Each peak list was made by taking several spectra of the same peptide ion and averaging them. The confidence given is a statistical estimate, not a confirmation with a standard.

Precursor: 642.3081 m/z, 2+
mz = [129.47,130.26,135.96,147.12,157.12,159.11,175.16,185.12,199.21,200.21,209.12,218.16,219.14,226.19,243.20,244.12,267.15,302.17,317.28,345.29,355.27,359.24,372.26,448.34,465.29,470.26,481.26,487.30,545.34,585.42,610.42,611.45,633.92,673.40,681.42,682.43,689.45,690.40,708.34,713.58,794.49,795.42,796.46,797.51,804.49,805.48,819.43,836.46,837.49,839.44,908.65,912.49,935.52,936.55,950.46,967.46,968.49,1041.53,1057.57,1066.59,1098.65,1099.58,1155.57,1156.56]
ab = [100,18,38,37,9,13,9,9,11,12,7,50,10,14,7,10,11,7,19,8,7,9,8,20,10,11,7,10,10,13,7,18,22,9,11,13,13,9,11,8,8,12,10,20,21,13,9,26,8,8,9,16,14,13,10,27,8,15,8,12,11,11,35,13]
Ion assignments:
* 147.12 = y1
* 218.16 = y2
* 317.28 = y3
* 448.34 = y4
* 611.45 = y5
* 797.51 = y6
* 912.49 = y7
* 1041.53 = y8
* 1155.57 = y9
* 243.20 = b2
* 372.26 = b3
* 487.30 = b4
* 673.40 = b5
* 836.46 = b6
* 967.46 = b7
* 1066.59 = b8
* 200.21 = y2-H2O
* 226.19 = b2-NH3
* 355.27 = b3-NH3
* 470.26 = b4-NH3
* 819.43 = b6-NH3
* 950.46 = b7-NH3
* 135.96 = immonium Y
* 159.11 = immonium W
* 837.49 = b6 isotope
* 968.49 = b7 isotope
* 1156.56 = y9 isotope
Best hit: KNEDWYMVAK (confidence 0.99)
Elemental formula: C58H86N14O17S; Calculated monoisotopic mass: 1282.6016 Da; Bond coverage: 9 of 9

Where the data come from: The material is from Zea mays. The spectra were recorded with HCD fragmentation. The fragment scans are low resolution (about ±0.5 m/z).